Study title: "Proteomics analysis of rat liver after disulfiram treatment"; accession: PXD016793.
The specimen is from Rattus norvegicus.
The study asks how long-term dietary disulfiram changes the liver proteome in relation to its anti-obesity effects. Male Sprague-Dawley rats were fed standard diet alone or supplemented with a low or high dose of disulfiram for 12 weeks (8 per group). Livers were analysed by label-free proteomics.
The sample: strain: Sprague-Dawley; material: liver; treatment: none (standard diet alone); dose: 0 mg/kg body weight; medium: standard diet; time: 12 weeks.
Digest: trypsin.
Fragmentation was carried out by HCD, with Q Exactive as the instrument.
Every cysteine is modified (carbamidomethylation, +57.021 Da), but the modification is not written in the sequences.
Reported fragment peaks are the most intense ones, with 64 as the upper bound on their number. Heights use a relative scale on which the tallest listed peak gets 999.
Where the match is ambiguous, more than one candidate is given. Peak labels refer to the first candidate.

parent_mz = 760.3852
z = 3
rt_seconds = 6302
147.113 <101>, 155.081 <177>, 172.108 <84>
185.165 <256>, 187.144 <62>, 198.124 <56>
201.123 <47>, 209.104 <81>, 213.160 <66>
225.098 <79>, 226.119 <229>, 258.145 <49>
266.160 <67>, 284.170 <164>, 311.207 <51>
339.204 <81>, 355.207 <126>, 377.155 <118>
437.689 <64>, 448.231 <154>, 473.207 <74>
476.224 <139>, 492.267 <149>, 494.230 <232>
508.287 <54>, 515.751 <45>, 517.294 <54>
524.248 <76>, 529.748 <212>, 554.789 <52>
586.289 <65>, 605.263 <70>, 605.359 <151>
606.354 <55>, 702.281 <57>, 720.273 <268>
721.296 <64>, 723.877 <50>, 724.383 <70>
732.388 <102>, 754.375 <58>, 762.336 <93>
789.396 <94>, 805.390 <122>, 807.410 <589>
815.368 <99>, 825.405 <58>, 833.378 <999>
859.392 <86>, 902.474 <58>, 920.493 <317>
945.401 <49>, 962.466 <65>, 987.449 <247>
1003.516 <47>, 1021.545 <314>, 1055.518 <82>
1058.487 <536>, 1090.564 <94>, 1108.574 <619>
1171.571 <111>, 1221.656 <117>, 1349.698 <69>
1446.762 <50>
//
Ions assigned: b8 (833.378) | y10 (1108.574) | y7 (807.410) | b11 (1058.487) | y8 (920.493) | y9 (1021.545) | b10 (987.449) | b10(2+) (494.230) | PGA internal (226.119) | b11(2+) (529.748) | PG internal (155.081) | y2 (284.170) | a5 (448.231) | y4 (492.267) | b5 (476.224) | y3 (355.207) | b4 (377.155) | y11 (1221.656) | b12 (1171.571) | y1 (147.113) | b8-H2O (815.368) | y7-H2O (789.396) | y10-H2O (1090.564) | HA internal (209.104) | LPGA internal (339.204) | b6 (605.263) | y14(2+) isotope (724.383) | y13 (1349.698) | y2-H2O (266.160) | b12(2+) (586.289) | precursor-H2O(3+) (754.375) | y17(2+) (902.474) | b7-H2O (702.281) | y10(2+) (554.789) | y14(2+) (723.877) | y14 (1446.762) | LS internal (201.123)
Sequence: AAD[-18.0106]HVEDLPGALSTLSDLHAHK
Conf.: leaning, 80%
Competing matches: another sequence or form [doubtful, 20%]